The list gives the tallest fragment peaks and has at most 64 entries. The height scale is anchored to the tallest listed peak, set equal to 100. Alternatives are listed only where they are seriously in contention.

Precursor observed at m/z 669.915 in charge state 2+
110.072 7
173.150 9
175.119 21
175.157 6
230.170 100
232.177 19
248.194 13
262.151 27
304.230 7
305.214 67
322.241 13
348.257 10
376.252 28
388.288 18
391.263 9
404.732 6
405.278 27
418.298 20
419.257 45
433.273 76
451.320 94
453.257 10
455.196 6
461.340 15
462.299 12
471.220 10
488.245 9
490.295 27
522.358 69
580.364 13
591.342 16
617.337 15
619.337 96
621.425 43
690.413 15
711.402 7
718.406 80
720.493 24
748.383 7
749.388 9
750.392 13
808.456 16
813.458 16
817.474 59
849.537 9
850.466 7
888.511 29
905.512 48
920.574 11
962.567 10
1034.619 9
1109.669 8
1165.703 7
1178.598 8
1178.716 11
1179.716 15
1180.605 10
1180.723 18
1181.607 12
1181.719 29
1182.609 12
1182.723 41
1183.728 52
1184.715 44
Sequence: (tmtpro)-NAEVVAK(tmtpro) 0.99
Formula: C47[13C]14H105N11[15N]4O17
Calculated monoisotopic mass: 1337.8164 Da
Explained intensity: 44%
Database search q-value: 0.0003
Precursor neutral mass: 1337.815 Da
Order not fixed by the main ion series: none
Ions assigned:
ion	m/z
b3	619.337
y1	451.320
b4	718.406
y2	522.358
intact tag	305.214
b5	817.474
b1	419.257
y3	621.425
b6	888.511
b2	490.295
y4	720.493
a3	591.342
a4	690.413
a2	462.299
y6	920.574
y5	849.537
a1	391.263

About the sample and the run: Taxonomy: Arabidopsis thaliana. Sample conditions: material: seedlings; medium: MS solid medium. The digestion used trypsin. Acquisition details: instrument Q Exactive HF, fragmentation HCD.